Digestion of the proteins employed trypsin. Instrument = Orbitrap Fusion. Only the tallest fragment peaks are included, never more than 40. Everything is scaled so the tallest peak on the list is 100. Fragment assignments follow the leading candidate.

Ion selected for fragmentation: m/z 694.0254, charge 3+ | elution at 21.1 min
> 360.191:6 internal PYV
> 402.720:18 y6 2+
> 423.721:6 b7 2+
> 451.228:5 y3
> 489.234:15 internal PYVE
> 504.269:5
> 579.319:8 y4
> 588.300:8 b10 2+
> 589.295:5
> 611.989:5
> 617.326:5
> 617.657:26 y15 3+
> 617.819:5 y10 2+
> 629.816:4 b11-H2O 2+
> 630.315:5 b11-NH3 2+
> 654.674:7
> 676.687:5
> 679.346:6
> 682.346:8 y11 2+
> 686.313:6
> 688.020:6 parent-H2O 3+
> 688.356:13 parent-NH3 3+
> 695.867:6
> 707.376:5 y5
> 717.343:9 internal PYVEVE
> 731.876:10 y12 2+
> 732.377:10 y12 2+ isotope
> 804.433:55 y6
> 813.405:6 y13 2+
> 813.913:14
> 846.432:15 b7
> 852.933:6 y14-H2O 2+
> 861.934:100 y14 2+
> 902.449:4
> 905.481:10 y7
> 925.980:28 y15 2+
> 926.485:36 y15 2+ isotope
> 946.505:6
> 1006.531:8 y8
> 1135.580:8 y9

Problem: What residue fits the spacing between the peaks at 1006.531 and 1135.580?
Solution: The gap amounts to 129.049; the matching residue is glutamate (E) at residue mass 129.043.

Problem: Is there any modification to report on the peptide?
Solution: No reportable modification.

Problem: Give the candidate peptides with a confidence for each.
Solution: TQKPYVEVETTPQKFER
Certainty: high, 99%